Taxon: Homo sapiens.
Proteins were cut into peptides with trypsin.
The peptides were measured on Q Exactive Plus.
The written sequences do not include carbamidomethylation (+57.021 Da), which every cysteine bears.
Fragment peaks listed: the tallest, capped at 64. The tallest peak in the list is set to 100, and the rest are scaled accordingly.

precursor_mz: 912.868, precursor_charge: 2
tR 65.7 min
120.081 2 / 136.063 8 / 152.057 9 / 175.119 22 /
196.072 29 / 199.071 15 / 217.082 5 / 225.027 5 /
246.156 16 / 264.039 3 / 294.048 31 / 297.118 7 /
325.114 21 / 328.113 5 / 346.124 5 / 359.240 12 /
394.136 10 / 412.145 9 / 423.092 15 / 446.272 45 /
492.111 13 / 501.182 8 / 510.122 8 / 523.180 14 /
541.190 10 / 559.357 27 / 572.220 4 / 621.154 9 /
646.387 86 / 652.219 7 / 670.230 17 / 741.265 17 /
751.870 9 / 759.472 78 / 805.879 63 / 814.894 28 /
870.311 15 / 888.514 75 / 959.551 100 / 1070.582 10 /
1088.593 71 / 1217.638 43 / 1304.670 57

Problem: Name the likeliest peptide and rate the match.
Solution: S(ph)GS(ph)ESEEAELSLSLAR
Match probability: 0.99

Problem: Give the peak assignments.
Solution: 959.551 = y9, 646.387 = y6, 759.472 = y7, 888.514 = y8, 1088.593 = y10, 1304.670 = y12, 446.272 = y4, 1217.638 = y11, 294.048 = b3-H3PO4, 559.357 = y5, 175.119 = y1, 246.156 = y2, 199.071 = internal-ES-H2O, 423.092 = b4-H3PO4, 359.240 = y3, 1070.582 = y10-H2O, 751.870 = y14-H3PO4++, 510.122 = b5-H3PO4, 328.113 = internal-ESE-H2O, 225.027 = b2, 217.082 = internal-ES, 346.124 = internal-ESE

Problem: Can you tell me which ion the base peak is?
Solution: Ion y9 is the peak at m/z 959.551: the last 9 residues (AELSLSLAR), charge 1+.

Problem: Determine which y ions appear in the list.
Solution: y1, y2, y3, y4, y5, y6, y7, y8, y9, y10, y11 and y12.